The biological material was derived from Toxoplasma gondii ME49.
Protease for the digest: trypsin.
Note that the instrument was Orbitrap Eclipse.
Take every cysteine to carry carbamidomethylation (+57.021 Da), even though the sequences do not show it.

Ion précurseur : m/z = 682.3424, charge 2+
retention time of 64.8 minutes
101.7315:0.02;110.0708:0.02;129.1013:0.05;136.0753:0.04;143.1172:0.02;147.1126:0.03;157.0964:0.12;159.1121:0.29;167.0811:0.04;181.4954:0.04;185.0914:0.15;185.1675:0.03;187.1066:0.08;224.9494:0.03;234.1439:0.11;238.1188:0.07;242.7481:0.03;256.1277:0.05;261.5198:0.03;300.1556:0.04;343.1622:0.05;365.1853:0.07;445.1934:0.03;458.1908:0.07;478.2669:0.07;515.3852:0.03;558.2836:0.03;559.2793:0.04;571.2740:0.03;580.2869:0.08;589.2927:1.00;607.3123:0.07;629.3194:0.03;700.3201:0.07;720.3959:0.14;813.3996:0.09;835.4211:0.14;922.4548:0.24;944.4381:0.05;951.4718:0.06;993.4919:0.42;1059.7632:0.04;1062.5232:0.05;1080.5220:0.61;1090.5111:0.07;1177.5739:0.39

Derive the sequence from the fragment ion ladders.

Charge 2+ and m/z 682.3424 put the neutral mass of the precursor at 1362.670 Da.

Stepping through the y ions from the C-terminus, beginning from water plus a proton (19.018):
y1 147.1126: +128.0948 = K
y2 234.1439: +87.0313 = S
y3 365.1853: +131.0414 = M
y4 478.2669: +113.0816 = L/I
y5 607.3123: +129.0454 = E
y6 720.3959: +113.0836 = L/I
y7 835.4211: +115.0252 = D
y8 922.4548: +87.0337 = S
y9 993.4919: +71.0371 = A
y10 1080.5220: +87.0301 = S
y11 1177.5739: +97.0519 = P
Remainder from the last y ion to MH+: 186.10 = a gap that could be S + V

Together the steps give [gap 186.10]PSASDLELMSK, with each open stretch written as its mass. Each L may be isoleucine.

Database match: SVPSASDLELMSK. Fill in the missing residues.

- SV: calculated 186.100, observed 186.10
Peptide mass: 1362.670 Da (calculated).

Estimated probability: 99%
Peak identities: 589.29 y11++, 1080.52 y10, 993.49 y9, 1177.57 y11, 159.11 a2, 922.45 y8, 185.09 int(PS), 720.40 y6, 835.42 y7, 157.10 int(PS-CO), 234.14 y2, 580.29 y11-H2O++, 187.11 b2, 238.12 int(PSA-H2O), 478.27 y4, 365.19 y3, 458.19 int(PSASD), 607.31 y5, 343.16 int(PSAS), 256.13 int(PSA), 129.10 y1-H2O, 167.08 int(PS-H2O), 445.19 int(SDLE), 571.27 int(PSASDL), 147.11 y1